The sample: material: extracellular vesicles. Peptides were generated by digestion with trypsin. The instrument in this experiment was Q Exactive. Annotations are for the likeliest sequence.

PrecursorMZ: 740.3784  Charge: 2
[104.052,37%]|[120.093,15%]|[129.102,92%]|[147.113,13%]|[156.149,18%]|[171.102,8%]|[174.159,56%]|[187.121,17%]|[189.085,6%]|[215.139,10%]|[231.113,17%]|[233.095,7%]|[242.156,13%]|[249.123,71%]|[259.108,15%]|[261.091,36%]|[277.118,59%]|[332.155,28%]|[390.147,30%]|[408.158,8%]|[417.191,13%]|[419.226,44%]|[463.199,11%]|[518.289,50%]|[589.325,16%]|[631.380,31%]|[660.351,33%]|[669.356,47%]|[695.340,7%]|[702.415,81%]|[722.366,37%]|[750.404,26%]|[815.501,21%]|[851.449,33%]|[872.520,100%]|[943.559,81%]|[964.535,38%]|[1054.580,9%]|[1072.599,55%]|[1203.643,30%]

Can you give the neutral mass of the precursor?
1478.742 Da, found by subtracting 1.00728 from the m/z and multiplying the difference by 2.

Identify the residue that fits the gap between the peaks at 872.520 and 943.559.
Gap of 71.039 observed, consistent with residue mass 71.037 for alanine (A).

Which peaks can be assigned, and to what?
[(147.11, "y1+ +K"), (419.23, "y4+ +SNA"), (518.29, "y5+ +V"), (631.38, "y6+ +I"), (702.42, "y7+ +A"), (815.50, "y8+ +I"), (872.52, "y9+ +G"), (943.56, "y10+ +A"), (1072.60, "y11+ +E"), (1203.64, "y12+ +M"), (277.12, "b2+ +EF"), (408.16, "b3+ +M"), (129.10, "y1-H2O+"), (1054.58, "y11-H2O+"), (259.11, "b2-H2O+"), (390.15, "b3-H2O+"), (249.12, "a2+"), (233.10, "int(ME-CO)"), (261.09, "int(ME)"), (104.05, "imm M")]

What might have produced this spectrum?
1. EFMEAGIAIVSNAK (almost certain, 99%)

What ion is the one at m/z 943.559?
The signal at m/z 943.559 corresponds to y10+, namely the last 10 residues (AGIAIVSNAK), charge 1+.